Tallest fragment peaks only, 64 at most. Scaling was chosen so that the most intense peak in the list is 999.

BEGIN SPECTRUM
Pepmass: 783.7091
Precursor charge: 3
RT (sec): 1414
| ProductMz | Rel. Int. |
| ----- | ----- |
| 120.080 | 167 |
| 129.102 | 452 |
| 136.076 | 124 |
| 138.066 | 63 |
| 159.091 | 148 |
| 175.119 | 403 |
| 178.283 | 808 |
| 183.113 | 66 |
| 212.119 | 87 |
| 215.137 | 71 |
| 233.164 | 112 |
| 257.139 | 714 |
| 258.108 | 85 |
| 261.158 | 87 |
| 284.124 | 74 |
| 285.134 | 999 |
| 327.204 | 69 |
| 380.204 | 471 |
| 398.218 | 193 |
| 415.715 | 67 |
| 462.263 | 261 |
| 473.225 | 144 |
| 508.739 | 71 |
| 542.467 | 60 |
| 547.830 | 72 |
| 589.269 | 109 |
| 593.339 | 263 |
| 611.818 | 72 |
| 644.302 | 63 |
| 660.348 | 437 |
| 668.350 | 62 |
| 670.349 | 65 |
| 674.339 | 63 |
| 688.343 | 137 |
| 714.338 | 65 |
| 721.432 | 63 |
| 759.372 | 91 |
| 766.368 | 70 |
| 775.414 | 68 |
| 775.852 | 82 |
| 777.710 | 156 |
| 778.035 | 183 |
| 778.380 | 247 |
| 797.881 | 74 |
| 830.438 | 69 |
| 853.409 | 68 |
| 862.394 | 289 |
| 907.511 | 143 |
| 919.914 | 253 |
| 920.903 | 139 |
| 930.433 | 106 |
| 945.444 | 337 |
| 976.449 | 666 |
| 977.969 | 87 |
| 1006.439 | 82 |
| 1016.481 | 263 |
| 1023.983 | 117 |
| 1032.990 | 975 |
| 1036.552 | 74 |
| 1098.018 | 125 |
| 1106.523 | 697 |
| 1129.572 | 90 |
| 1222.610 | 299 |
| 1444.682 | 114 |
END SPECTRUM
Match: HFILDEC[+57.0215]DKMLEQLDMRR 99%
Modified residues: carbamidomethylation on C7
Calculated mass: 2348.1075 Da
Explained intensity: 58%
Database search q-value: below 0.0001
From protein: Spliceosome RNA helicase Ddx39b (Ddx39b, Q9Z1N5)
Precursor neutral mass: 2348.105 Da
Fragment matches: 120.080: imm(F), 175.119: y1, 233.164: internal FI-CO, 257.139: a2, 258.108: internal EQ, 261.158: internal FI, 285.134: b2, 380.204: b3-H2O, 398.218: b3, 462.263: y3, 660.348: y10++, 777.710: precursor-H2O+++, 778.035: precursor-NH3+++, 797.881: y12++, 853.409: y13-H2O++, 862.394: y13++, 919.914: y14++, 930.433: y7-NH3, 976.449: y15++, 1023.983: y16-H2O++, 1032.990: y16++, 1098.018: y17-NH3++, 1106.523: y17++
Probably mixed in: RMATEVAADALGEEWKGYVVR/3 at m/z 784.40, with 593.339: y5, 688.343: b6, 721.432: y6, 907.511: y7, 945.444: b9, 1016.481: b10, 1036.552: y8, 1129.572: b11, 1222.610: y10

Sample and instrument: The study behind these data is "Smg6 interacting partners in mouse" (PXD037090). The specimen is from Mus musculus. Sample details: material: chromatoid body from testis; genotype: control (Smg6 floxed, Ngn3-Cre negative); extract: DDX4 immunoprecipitation (chromatoid body isolation). Digestion was done with trypsin. Measured on LTQ Orbitrap Elite (HCD).